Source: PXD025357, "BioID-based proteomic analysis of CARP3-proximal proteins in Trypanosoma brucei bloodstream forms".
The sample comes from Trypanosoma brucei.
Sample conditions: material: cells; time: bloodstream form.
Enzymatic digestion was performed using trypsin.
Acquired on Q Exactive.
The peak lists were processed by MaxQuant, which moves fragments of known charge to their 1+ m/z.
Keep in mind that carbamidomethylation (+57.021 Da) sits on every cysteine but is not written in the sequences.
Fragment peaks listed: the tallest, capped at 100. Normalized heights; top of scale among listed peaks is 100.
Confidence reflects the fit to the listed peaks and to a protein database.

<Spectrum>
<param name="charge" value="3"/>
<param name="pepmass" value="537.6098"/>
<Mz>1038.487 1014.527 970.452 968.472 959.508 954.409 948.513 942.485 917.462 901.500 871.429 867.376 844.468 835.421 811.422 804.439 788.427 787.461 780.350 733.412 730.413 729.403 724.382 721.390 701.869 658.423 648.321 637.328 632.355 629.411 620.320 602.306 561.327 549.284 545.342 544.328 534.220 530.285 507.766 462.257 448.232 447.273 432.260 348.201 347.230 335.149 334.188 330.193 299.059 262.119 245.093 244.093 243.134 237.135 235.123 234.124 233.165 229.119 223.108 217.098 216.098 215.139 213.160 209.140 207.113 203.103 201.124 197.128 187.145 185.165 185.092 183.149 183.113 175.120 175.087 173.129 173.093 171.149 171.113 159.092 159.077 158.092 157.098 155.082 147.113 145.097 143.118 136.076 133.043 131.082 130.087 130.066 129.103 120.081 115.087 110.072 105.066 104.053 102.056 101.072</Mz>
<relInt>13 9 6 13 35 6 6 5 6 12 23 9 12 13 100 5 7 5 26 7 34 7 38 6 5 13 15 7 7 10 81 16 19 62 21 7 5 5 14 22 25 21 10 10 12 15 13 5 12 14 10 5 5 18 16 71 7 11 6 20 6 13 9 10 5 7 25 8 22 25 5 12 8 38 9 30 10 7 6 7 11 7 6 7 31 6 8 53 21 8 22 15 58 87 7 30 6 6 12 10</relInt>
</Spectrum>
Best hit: LPHVPISSCATLCR, 99%
Molecular formula: C68H115N21O20S2; Share of listed intensity explained: 24%; Backbone bonds with an ion: 11 of 13; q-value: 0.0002; Order not fixed by the main ion series: L1-H3
Peak labels:
620.320: y(5)
549.284: y(4)
175.120: y(1)
110.072: imm(H)
780.350: y(6)
448.232: y(3)
133.043: imm(C(cam))
447.273: b(4)
602.306: y(5)-H2O
335.149: y(2)
334.188: internal PHV
183.149: a(2)
348.201: b(3)
867.376: y(7)
544.328: b(5)
158.092: y(1)-NH3
954.409: y(8)
330.193: b(3)-H2O